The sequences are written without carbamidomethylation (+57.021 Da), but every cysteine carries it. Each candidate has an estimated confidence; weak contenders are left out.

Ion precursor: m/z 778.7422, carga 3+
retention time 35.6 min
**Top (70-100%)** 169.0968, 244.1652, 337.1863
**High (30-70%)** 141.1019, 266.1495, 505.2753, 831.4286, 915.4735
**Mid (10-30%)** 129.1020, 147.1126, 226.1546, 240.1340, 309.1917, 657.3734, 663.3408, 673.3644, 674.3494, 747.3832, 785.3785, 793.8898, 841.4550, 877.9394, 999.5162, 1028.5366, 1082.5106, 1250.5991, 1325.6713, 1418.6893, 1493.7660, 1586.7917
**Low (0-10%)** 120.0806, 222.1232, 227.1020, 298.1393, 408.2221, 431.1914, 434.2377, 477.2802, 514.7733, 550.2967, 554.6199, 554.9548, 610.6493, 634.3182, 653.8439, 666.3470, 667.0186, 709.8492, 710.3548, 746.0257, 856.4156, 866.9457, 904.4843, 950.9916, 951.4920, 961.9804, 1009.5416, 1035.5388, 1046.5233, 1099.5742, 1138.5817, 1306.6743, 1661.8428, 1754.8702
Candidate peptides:
#1 PAPAPAPAPAPAPEAPKEPAFDPK, very high
Elemental formula: C109H164N26O31
Calculated monoisotopic mass: 2333.2056 Da
Precursor error: -0.3 ppm
Bond coverage: 14 of 23
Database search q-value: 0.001
Source protein: Myosin light chain 4 (MYL4, P12829)
Residues: 19-42
Measured neutral mass: 2333.205 Da
Residues the ladder does not order: P1-A2, P9-A10, P11-A12, P13-E14, P16-E18, P19-D22
Peak annotations: y1 at 147.1126; y2 at 244.1652; y6 at 674.3494; y9 at 1028.5366; y9^2+ at 514.7733; y10 at 1099.5742; y10^2+ at 550.2967; y12 at 1325.6713; y12^2+ at 663.3408; y14 at 1493.7660; y14^2+ at 747.3832; y16 at 1661.8428; y16^2+ at 831.4286; y17^2+ at 866.9457; y18^2+ at 915.4735; y19^2+ at 950.9916; y20^2+ at 999.5162; b2 at 169.0968; b3 at 266.1495; b4 at 337.1863; b5 at 434.2377; b6 at 505.2753; b8 at 673.3644; b10 at 841.4550; b12 at 1009.5416; b15 at 1306.6743; y1-18 at 129.1020; y2-18 at 226.1546; y7-18 at 785.3785; a2 at 141.1019; a4 at 309.1917; a6 at 477.2802; internal-PE at 227.1020; internal-APA at 240.1340; internal-APE at 298.1393; internal-PAFD at 431.1914; F immonium at 120.0806; y19^2+ iso1 at 951.4920

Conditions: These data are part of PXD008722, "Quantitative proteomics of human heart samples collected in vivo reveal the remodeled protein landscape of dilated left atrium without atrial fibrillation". Sample source (organism): Homo sapiens. Sample conditions: material: right atrium biopsy; clinical group: mitral valve regurgitation; fraction: 1. Digestion of the proteins employed trypsin. Fragmentation by HCD; spectra measured on Q Exactive.